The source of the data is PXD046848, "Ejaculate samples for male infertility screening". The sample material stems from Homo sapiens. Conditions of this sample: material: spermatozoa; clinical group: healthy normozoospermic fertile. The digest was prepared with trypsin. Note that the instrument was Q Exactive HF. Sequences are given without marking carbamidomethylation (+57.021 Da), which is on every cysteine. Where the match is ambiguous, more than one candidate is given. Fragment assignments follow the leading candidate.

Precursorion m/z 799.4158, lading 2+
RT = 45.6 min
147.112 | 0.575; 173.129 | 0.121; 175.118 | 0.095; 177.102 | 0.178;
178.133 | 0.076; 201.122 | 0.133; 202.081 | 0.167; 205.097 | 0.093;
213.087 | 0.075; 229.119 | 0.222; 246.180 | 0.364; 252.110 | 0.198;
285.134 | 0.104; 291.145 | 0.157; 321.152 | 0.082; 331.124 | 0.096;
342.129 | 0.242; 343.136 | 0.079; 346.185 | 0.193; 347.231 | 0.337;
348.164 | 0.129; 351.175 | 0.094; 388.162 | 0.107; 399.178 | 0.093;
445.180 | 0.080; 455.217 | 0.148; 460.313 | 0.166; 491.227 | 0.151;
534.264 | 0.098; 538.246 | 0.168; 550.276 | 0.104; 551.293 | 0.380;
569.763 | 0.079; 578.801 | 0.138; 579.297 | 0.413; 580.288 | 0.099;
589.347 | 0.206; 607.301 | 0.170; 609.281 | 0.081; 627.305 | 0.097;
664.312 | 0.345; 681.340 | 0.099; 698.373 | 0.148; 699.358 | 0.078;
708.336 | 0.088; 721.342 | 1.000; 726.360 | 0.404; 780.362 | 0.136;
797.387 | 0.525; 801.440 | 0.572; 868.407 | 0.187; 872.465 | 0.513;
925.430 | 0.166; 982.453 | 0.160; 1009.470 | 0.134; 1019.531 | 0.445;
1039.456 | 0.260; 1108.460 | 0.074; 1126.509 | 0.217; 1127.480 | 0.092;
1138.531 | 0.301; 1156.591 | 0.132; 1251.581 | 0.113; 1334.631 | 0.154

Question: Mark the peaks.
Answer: 147.112 (y1), 246.180 (y2), 347.231 (y3), 460.313 (y4), 589.347 (y5), 801.440 (y7), 872.465 (y8), 1019.531 (y9), 1156.591 (y10), 578.801 (y10 2+), 229.119 (b2), 579.297 (b5), 726.360 (b6), 797.387 (b7), 1009.470 (b9), 1138.531 (b10), 569.763 (b10 2+), 1251.581 (b11), 627.305 (y11-NH3 2+), 708.336 (b6-H2O), 780.362 (b7-NH3), 1334.631 (b12-H2O), 201.122 (a2), 551.293 (a5), 213.087 (internal-PD), 252.110 (internal-NH), 285.134 (internal-HF), 342.129 (internal-PDE), 351.175 (internal-VNH), 399.178 (internal-NHF)

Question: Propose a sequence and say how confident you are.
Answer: LDVNHFAPDELTVK
Chance of being right: 0.99
Other candidates: nothing close

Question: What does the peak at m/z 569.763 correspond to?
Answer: What appears at m/z 569.763 is b10 2+, namely the first 10 residues (LDVNHFAPDE), charge 2+.

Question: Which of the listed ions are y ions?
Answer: y1, y2, y3, y4, y5, y7, y8, y9 and y10.